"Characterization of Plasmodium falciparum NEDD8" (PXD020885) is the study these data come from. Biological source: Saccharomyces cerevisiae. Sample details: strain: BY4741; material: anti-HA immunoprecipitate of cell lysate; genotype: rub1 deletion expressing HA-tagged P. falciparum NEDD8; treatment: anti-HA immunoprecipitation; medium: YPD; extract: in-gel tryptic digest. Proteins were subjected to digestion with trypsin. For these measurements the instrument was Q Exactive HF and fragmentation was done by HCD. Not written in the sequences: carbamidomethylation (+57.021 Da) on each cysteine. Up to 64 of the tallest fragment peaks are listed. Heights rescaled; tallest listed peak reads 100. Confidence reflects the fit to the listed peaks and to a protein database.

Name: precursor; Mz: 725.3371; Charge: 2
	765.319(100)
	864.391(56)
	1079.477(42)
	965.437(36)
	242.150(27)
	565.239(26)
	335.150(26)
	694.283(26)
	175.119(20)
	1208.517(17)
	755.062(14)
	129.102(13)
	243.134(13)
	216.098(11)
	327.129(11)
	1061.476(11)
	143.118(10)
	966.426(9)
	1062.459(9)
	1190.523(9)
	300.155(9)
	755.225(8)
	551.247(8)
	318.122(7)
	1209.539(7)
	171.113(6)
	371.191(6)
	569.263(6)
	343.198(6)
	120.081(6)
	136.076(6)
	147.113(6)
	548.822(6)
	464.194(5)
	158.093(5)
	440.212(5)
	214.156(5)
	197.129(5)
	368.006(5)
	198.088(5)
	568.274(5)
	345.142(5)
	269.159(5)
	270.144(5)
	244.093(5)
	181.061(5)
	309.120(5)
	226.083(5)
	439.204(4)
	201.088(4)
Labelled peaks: 175.119 [y1]; 335.150 [y2]; 464.194 [y3]; 565.239 [y4]; 694.283 [y5]; 765.319 [y6]; 864.391 [y7]; 965.437 [y8]; 1079.477 [y9]; 1208.517 [y10]; 242.150 [b3]; 371.191 [b4]; 158.093 [y1-NH3]; 318.122 [y2-NH3]; 1061.476 [y9-H2O]; 1062.459 [y9-NH3]; 568.274 [b6-H2O]; 214.156 [a3]; 343.198 [a4]; 143.118 [int GL-CO]; 171.113 [int GL]; 198.088 [int NT-H2O]; 201.088 [int AE]; 216.098 [int NT]; 226.083 [int EN-H2O]; 243.134 [int LE]; 244.093 [int EN]; 300.155 [int GLE]; 327.129 [int ENT-H2O]; 345.142 [int ENT]
Sequences that fit: {"AGLENTVAETECR": 0.99}
Chemical formula: C57H96N18O24S
Calculated mass: 1448.6566 Da
Bonds covered: 10 of 12